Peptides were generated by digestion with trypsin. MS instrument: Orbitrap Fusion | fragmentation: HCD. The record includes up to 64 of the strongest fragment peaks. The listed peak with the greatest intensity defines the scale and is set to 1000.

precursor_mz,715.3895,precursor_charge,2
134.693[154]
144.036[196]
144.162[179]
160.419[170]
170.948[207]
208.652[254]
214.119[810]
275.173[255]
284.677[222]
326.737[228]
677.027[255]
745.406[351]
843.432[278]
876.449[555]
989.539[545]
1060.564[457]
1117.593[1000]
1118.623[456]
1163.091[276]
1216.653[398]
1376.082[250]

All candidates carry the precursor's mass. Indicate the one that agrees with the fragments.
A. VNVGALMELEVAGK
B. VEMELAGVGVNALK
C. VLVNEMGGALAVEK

Result: A, VNVGALMELEVAGK.

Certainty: near certain
Peaks accounted for: 1117.593: y11; 214.119: b2; 876.449: y8; 989.539: y9; 1060.564: y10; 1216.653: y12; 745.406: y7; 275.173: y3